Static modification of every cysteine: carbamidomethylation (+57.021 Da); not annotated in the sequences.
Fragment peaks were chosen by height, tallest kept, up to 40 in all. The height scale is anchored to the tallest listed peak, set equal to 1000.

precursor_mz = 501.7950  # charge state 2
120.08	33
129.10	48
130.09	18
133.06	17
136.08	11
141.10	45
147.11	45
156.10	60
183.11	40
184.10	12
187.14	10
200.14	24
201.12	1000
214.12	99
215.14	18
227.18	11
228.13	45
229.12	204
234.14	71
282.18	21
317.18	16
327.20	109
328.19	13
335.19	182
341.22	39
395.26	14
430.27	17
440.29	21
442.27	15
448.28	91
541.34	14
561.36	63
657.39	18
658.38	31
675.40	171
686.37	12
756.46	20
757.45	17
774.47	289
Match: DIVNLLTSK (prob. 99%)
Chemical formula: C44H79N11O15
Calculated monoisotopic mass: 1001.5757 Da
Precursor mass error: -0.3 ppm
Bond coverage: 7 of 8
Protein match: ATP-binding cassette sub-family B member 6 (Abcb6, O70595)
Position in protein: 288-296
Organism: Rattus norvegicus
Precursor neutral mass: 1001.575 Da
Fragment assignments: y1-H2O = 129.10; y1-NH3 = 130.09; y1 = 147.11; int. LT-CO = 187.14; int. NL-CO = 200.14; a2 = 201.12; int. VN = 214.12; int. LT = 215.14; int. LL = 227.18; int. NL = 228.13; b2 = 229.12; y2 = 234.14; y3-H2O = 317.18; int. IVN = 327.20; b3 = 328.19; y3 = 335.19; int. NLL = 341.22; y4-H2O = 430.27; int. IVNL = 440.29; int. NLLT = 442.27; y4 = 448.28; y5 = 561.36; y6-H2O = 657.39; y6-NH3 = 658.38; y6 = 675.40; y7-H2O = 756.46; y7-NH3 = 757.45; y7 = 774.47

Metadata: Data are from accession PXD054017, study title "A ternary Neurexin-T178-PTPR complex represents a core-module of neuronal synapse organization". The study's record names Mus musculus and Rattus norvegicus. Digest: trypsin.